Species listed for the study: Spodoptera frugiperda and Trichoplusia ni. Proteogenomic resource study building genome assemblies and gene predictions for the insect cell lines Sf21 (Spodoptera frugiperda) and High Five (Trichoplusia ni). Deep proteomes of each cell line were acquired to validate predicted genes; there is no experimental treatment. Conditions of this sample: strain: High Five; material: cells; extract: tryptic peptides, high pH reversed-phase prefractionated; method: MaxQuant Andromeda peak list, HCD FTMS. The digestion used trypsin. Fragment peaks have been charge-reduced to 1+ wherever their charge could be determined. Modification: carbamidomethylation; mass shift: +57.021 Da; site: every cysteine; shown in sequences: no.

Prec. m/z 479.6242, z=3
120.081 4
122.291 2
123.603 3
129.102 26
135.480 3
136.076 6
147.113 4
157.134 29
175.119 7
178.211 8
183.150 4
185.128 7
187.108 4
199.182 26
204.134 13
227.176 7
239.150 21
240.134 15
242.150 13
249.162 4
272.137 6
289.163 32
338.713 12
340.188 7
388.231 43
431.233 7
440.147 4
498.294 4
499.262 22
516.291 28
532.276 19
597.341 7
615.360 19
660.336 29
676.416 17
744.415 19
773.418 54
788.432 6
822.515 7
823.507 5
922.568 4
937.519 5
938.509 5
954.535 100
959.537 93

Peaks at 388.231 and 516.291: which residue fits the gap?
The gap is 128.060, which matches glutamine (Q), residue mass 128.059.

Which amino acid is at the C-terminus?
The residue is arginine (R).

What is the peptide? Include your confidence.
ILQKPIEVQVGGR
Posterior probability: 0.99

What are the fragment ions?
{"175.119": "y1", "199.182": "a2", "227.176": "b2", "242.150": "int LQ", "272.137": "y3-NH3", "289.163": "y3", "340.188": "int PIE", "388.231": "y4", "499.262": "y5-NH3", "516.291": "y5", "597.341": "y11-NH3²⁺", "615.360": "y6", "822.515": "b7", "937.519": "y9-NH3", "954.535": "y9"}

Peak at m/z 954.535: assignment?
The peak at m/z 954.535 is assigned to y9, which represents the last 9 residues (PIEVQVGGR), charge 1+.

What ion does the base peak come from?
The peak at m/z 954.535 is y9: the last 9 residues (PIEVQVGGR), charge 1+.